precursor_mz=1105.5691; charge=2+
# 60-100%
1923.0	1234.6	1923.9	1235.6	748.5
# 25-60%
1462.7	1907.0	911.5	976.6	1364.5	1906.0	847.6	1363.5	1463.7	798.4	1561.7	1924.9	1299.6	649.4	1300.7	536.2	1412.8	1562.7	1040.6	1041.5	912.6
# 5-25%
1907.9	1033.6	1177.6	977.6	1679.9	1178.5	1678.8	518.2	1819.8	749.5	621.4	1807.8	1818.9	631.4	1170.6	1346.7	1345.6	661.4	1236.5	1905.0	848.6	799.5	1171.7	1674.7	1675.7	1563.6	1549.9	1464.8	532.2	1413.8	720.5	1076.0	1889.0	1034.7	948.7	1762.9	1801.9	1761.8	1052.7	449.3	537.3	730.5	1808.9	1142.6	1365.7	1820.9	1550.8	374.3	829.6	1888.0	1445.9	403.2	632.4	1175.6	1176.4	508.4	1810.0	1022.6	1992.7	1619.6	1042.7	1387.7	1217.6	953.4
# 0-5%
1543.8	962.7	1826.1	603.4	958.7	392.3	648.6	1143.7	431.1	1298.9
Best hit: [+304.2054]-SGSIVVEGHELHEEDIR (0.99)
Modifications: an iTRAQ 8-plex tag on the N-terminus
Molecular formula: C87[13C]7H152N27[15N]O33
Monoisotopic mass: 2209.1282 Da
Explained intensity: 79%
Cleavages seen: 15 of 16
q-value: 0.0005
Protein: Isoleucine--tRNA ligase, cytoplasmic (Iars1, F1LS86)
Position in protein: 930-946
Order not fixed by the main ion series: I16-R17
Peak assignments: [(403.2, "y3"), (532.2, "y4"), (661.4, "y5"), (798.4, "y6"), (911.5, "y7"), (1040.6, "y8"), (1177.6, "y9"), (1234.6, "y10"), (1363.5, "y11"), (1462.7, "y12"), (1561.7, "y13"), (1674.7, "y14"), (1761.8, "y15"), (1818.9, "y16"), (392.3, "b1"), (449.3, "b2"), (536.2, "b3"), (649.4, "b4"), (748.5, "b5"), (847.6, "b6"), (976.6, "b7"), (1033.6, "b8"), (1170.6, "b9"), (1299.6, "b10"), (1412.8, "b11"), (1549.9, "b12"), (1678.8, "b13"), (1807.8, "b14"), (1923.0, "b15"), (1022.6, "y8-18"), (1217.6, "y10-17"), (1345.6, "y11-18"), (1346.7, "y11-17"), (1543.8, "y13-18"), (1801.9, "y16-17"), (518.2, "b3-18"), (631.4, "b4-18"), (730.5, "b5-18"), (829.6, "b6-18"), (958.7, "b7-18"), (1905.0, "b15-18"), (508.4, "a3"), (621.4, "a4"), (720.5, "a5"), (948.7, "a7"), (1142.6, "a9"), (537.3, "b3 isotope"), (632.4, "b4-18 isotope"), (749.5, "b5 isotope"), (799.5, "y6 isotope"), (848.6, "b6 isotope"), (912.6, "y7 isotope"), (977.6, "b7 isotope"), (1034.7, "b8 isotope"), (1171.7, "b9 isotope"), (1178.5, "y9 isotope"), (1235.6, "y10 isotope"), (1300.7, "b10 isotope"), (1413.8, "b11 isotope"), (1463.7, "y12 isotope"), (1550.8, "b12 isotope"), (1562.7, "y13 isotope"), (1675.7, "y14 isotope"), (1679.9, "b13 isotope"), (1762.9, "y15 isotope"), (1808.9, "b14 isotope"), (1819.8, "y16 isotope"), (1923.9, "b15 isotope")]

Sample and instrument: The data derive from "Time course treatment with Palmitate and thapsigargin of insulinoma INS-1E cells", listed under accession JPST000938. Sample origin: Rattus rattus. Conditions of this sample: material: INS-1E insulinoma cells; strain: INS-1E. The peptides come from proteins digested with trypsin. Instrument: LTQ Orbitrap Velos; fragmentation: CID. Fragment tolerance: 0.5 m/z.